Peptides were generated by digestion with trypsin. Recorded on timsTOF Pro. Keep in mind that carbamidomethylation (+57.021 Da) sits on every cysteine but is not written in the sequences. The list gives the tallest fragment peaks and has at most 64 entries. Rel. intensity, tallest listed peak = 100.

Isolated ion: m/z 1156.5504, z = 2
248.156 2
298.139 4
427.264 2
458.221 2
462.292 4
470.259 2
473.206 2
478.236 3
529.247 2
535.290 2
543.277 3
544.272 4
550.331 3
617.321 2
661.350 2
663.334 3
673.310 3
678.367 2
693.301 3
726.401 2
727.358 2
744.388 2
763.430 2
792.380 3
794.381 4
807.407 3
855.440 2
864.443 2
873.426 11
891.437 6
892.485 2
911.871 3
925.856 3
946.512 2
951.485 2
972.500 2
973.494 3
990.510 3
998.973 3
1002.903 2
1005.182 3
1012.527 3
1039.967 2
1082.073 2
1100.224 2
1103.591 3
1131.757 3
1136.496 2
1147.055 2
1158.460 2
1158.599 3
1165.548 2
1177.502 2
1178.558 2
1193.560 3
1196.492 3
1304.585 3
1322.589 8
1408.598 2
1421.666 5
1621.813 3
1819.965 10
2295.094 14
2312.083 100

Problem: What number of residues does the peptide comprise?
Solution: Its length is 20 residues.

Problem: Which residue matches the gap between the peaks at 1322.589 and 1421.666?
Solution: Peak-to-peak difference 99.077; matches valine (V), residue mass 99.068.

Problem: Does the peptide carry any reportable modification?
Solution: No, there is none to report.

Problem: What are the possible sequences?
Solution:
1) VESVFETVVEEQEEESTLTK [99%]

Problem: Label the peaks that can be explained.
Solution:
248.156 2 y2
298.139 4 b3-H2O
427.264 2 unassigned
458.221 2 unassigned
462.292 4 y4
470.259 2 unassigned
473.206 2 unassigned
478.236 3 unassigned
529.247 2 unassigned
535.290 2 unassigned
543.277 3 unassigned
544.272 4 b5-H2O
550.331 3 unassigned
617.321 2 unassigned
661.350 2 y6-NH3
663.334 3 unassigned
673.310 3 b6-H2O
678.367 2 y6
693.301 3 unassigned
726.401 2 unassigned
727.358 2 unassigned
744.388 2 unassigned
763.430 2 unassigned
792.380 3 b7
794.381 4 unassigned
807.407 3 y7
855.440 2 unassigned
864.443 2 unassigned
873.426 11 b8-H2O
891.437 6 b8
892.485 2 unassigned
911.871 3 unassigned
925.856 3 unassigned
946.512 2 unassigned
951.485 2 unassigned
972.500 2 b9-H2O
973.494 3 unassigned
990.510 3 b9
998.973 3 y17 2+
1002.903 2 unassigned
1005.182 3 unassigned
1012.527 3 unassigned
1039.967 2 unassigned
1082.073 2 unassigned
1100.224 2 unassigned
1103.591 3 unassigned
1131.757 3 unassigned
1136.496 2 unassigned
1147.055 2 unassigned
1158.460 2 unassigned
1158.599 3 unassigned
1165.548 2 unassigned
1177.502 2 unassigned
1178.558 2 unassigned
1193.560 3 y10
1196.492 3 unassigned
1304.585 3 y11-H2O
1322.589 8 y11
1408.598 2 unassigned
1421.666 5 y12
1621.813 3 y14
1819.965 10 unassigned
2295.094 14 unassigned
2312.083 100 unassigned

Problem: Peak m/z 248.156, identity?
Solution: The ion y2 accounts for m/z 248.156: the last 2 residues (TK), charge 1+.

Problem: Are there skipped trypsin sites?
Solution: No missed sites.